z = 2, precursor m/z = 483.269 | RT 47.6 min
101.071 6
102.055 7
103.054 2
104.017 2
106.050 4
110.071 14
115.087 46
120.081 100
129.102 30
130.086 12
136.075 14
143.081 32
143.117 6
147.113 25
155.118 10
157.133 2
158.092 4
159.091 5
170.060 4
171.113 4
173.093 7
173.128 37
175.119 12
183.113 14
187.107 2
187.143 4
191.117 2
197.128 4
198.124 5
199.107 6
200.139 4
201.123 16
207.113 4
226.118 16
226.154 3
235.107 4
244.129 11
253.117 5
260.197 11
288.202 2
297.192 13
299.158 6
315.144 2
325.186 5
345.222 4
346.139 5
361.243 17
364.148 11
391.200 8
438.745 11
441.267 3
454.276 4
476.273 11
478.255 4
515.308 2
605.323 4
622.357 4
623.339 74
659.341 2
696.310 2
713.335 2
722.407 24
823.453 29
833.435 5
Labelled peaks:
a2 115.087
imm. F 120.081
y1-H2O 129.102
y1-NH3 130.086
b2 143.081
y1 147.113
int AT 173.093
int TV-CO 173.128
int TV-H2O 183.113
int TV 201.123
b3-H2O 226.118
b3 244.129
y2 260.197
b4-H2O 325.186
int FN(+0.98)T-H2O 346.139
y3 361.243
int FN(+0.98)T 364.148
y8-H2O++ 438.745
y4 476.273
y5-H2O 605.323
y5 623.339
y6 722.407
y7 823.453
What it could be: {"AATVFN(+0.98)TLK": 0.99}
Mods: deamidation on N6
Explained intensity: 73%
Cleavages seen: 7 of 8
Taxon: Homo sapiens
Neutral mass: 964.523 Da
Stretches of unproven order: none

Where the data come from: The sample analysed here came from Homo sapiens. Conditions of this sample: material: ejaculated spermatozoa. Proteolytic enzyme: trypsin. Frag. method: HCD.